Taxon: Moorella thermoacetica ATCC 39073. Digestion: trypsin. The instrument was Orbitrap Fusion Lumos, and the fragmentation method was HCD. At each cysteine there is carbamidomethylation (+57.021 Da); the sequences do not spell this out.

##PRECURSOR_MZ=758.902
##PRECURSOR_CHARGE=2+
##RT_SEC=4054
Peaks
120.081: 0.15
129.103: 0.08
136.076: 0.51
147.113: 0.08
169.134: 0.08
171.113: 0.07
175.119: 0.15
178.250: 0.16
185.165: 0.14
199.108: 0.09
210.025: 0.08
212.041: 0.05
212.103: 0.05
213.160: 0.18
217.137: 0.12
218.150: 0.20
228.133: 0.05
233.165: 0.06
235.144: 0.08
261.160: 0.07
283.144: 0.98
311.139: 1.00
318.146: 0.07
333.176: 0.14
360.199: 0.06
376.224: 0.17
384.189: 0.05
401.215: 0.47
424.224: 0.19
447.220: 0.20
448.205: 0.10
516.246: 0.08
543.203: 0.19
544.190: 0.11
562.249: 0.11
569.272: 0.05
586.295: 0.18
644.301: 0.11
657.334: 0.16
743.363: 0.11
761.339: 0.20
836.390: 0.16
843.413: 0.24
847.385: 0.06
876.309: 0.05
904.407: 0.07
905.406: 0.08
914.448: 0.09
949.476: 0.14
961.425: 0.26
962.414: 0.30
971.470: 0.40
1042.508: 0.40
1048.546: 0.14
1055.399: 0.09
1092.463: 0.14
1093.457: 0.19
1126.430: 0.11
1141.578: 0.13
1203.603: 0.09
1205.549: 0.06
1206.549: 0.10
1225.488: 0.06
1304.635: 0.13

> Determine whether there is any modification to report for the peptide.
No modifications to list.

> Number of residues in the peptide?
It has 14 residues.

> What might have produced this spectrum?
VIYVAGAWAPEGQR - 99%

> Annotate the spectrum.
175.119 → y1
360.199 → y3
586.295 → y5
657.334 → y6
843.413 → y7
914.448 → y8
971.470 → y9
1042.508 → y10
1141.578 → y11
1304.635 → y12
213.160 → b2
376.224 → b3
569.272 → y5-NH3
185.165 → a2
228.133 → VAG internal
136.076 → Y immonium

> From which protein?
Succinyl-CoA synthetase (ADP-forming) alpha subunit (Moth_0399, Q2RLF6), residues 239 to 252; it is shared, with other genes numbering 1.

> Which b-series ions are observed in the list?
b2 and b3.